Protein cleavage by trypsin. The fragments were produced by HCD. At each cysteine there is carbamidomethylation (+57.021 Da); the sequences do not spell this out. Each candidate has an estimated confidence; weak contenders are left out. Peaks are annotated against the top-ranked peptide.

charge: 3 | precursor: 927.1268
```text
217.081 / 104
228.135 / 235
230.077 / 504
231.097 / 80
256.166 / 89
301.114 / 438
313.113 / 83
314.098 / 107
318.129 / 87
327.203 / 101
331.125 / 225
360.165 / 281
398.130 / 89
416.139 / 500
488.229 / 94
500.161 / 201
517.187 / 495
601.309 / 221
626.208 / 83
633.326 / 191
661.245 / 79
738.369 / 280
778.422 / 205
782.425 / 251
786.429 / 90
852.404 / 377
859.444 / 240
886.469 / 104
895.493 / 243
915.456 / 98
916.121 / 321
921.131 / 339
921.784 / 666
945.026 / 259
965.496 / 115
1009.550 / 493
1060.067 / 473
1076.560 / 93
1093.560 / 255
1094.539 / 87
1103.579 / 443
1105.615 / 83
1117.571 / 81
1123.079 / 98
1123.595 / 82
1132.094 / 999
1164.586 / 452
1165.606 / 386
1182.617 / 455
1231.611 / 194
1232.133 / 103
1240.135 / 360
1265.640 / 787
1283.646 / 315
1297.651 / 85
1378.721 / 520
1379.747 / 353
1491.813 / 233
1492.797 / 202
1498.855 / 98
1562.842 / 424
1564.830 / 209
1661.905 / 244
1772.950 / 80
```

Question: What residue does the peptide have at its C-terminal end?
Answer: F, that is, phenylalanine.

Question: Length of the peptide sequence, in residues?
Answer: Peptide length = 26 residues.

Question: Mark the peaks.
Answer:
360.165  y3 +GHF
488.229  y4 +Q
601.309  y5 +L
738.369  y6 +H
852.404  y7 +N
965.496  y8 +I
1093.560  y9 +Q
1164.586  y10 +A
1265.640  y11 +T
633.326  y11(2+)
1378.721  y12 +L
1491.813  y13 +L
1562.842  y14 +A
1661.905  y15 +V
895.493  y16(2+) +Q
945.026  y17(2+) +V
1009.550  y18(2+) +E
1060.067  y19(2+) +T
1103.579  y20(2+) +S
1132.094  y21(2+) +G
1182.617  y22(2+) +T
1240.135  y23(2+) +D
301.114  b3 +DAN
416.139  b4 +D
517.187  b5 +T
661.245  b7 +GS
1772.950  y16-17
886.469  y16-18(2+)
1123.079  y21-18(2+)
1123.595  y21-17(2+)
1231.611  y23-17(2+)
398.130  b4-18
500.161  b5-17
921.131  prec-18(3+)
217.081  DT internal
228.135  VQ internal
230.077  ND internal
231.097  TE internal
313.113  NDT-18 internal
318.129  STE internal
327.203  VQV internal
331.125  NDT internal

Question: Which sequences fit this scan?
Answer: DANDTGSTEVQVALLTAQINHLQGHF, firm

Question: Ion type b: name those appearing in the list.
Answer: b3, b4, b5 and b7.

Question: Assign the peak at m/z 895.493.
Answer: m/z 895.493 is identified as y16(2+), representing the last 16 residues (QVALLTAQINHLQGHF), charge 2+.

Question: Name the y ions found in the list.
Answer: y3, y4, y5, y6, y7, y8, y9, y10, y11, y12, y13, y14, y15, y16, y17, y18, y19, y20, y21, y22 and y23.